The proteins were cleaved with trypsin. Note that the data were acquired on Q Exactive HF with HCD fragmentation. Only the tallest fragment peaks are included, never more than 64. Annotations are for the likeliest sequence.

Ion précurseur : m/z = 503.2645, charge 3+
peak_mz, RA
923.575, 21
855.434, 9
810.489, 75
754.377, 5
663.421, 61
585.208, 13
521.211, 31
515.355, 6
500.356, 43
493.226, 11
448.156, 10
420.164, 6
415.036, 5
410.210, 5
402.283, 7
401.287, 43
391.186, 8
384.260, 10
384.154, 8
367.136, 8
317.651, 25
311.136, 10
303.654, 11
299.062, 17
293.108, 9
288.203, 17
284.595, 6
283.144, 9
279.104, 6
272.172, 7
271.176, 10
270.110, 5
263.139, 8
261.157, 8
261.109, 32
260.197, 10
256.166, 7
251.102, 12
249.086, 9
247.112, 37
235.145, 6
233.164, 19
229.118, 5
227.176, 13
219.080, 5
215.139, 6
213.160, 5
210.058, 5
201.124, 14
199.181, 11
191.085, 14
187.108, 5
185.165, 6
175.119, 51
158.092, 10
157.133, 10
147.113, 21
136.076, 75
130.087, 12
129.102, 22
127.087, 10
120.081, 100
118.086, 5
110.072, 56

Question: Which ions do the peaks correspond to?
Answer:
  110.072 Imm-H
  120.081 Imm-F
  136.076 Imm-Y
  158.092 y1-NH3
  175.119 y1
  185.165 internal VL-CO
  191.085 a2
  199.181 internal LL-CO
  213.160 internal VL
  219.080 b2
  227.176 internal LL
  235.145 internal YV-CO
  263.139 internal YV
  270.110 b3-CH4SO
  271.176 y2-NH3
  284.595 b5-NH3^2
  288.203 y2
  293.108 b5^2
  367.136 internal DNH
  384.154 b4-CH4SO
  384.260 y3-NH3
  401.287 y3
  410.210 internal FYV
  500.356 y4
  521.211 b5-CH4SO
  585.208 b5
  663.421 y5
  810.489 y6
  923.575 y7

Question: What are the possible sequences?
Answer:
#1 M[Oxidation]ADNHLFYVLLR: near certain

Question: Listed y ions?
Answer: y1, y2, y3, y4, y5, y6 and y7.